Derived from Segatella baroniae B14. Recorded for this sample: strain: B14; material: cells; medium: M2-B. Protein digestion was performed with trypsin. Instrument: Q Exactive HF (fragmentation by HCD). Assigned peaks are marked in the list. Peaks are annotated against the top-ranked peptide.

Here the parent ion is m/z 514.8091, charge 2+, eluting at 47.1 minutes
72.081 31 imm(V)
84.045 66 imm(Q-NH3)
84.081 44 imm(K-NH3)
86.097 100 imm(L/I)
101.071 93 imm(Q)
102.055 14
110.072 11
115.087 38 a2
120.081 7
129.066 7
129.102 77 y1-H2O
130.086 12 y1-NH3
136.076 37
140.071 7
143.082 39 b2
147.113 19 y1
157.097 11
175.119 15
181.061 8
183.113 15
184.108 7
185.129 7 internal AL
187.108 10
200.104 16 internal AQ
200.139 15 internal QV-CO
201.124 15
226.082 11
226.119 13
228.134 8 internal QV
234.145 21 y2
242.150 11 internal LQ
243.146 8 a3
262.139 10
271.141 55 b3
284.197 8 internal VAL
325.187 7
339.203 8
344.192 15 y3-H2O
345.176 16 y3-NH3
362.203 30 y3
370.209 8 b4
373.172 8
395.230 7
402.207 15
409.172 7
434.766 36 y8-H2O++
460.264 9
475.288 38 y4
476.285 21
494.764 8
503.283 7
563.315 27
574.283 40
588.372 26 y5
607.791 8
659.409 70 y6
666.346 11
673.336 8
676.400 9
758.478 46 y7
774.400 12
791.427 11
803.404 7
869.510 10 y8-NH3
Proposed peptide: AAQVALLQSK
Confidence: 0.99
Theoretical neutral mass: 1027.6026 Da
Precursor error: +1.0 ppm
Bonds covered: 8 of 9
Source protein: Multidrug resistance protein, FusA/NodT family (PBR_1678, D8DVS0)
Residues: 151-160
Taxon: Segatella baroniae
Neutral mass: 1027.604 Da
Residues whose order the peaks leave open: none